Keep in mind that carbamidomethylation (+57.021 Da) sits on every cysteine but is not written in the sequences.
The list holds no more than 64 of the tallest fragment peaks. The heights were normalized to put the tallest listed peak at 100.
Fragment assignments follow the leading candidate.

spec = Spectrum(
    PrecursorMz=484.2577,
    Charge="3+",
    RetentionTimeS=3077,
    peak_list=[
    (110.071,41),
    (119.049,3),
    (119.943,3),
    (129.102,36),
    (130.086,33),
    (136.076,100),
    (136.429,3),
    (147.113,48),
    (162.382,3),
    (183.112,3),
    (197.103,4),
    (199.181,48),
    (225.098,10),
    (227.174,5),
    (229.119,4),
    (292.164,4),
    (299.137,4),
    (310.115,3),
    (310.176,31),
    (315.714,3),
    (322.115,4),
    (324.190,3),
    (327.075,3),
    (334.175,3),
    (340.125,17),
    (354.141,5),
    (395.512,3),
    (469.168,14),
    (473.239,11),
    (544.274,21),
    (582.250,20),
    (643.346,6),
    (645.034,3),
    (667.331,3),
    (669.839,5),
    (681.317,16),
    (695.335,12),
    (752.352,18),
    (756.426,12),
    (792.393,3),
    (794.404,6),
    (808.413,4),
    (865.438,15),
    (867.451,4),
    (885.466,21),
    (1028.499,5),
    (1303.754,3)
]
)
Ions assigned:
| m/z | ion |
|---|---|
| 110.071 | H immonium |
| 129.102 | y1-H2O |
| 130.086 | y1-NH3 |
| 136.076 | Y immonium |
| 147.113 | y1 |
| 197.103 | internal-SH-CO |
| 199.181 | a2 |
| 225.098 | internal-SH |
| 227.174 | b2 |
| 229.119 | internal-LD |
| 292.164 | y2-H2O |
| 310.176 | y2 |
| 322.115 | internal-DSH-H2O |
| 324.190 | b3-H2O |
| 334.175 | internal-VAY |
| 340.125 | internal-DSH |
| 354.141 | internal-SHE |
| 469.168 | internal-DSHE |
| 473.239 | y3 |
| 544.274 | y4 |
| 643.346 | y5 |
| 695.335 | b6 |
| 756.426 | y6 |
| 808.413 | b7 |
| 867.451 | y7-H2O |
| 885.466 | y7 |
Peptide matches:
1) ILDSHELVAYYK, 0.99
Mods: none
Molecular formula: C68H103N15O20
Calculated monoisotopic mass: 1449.7504 Da
Mass error: +0.6 ppm
Intensity explained: 80%
Bond coverage: 8 of 11
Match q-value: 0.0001
Taxon: Helicobacter pylori
Measured neutral mass: 1449.751 Da
Order taken from the database: D3-H5

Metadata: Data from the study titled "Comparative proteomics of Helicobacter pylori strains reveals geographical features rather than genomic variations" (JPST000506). Experimental condition: organism: Helicobacter pylori. Digestion protease: trypsin.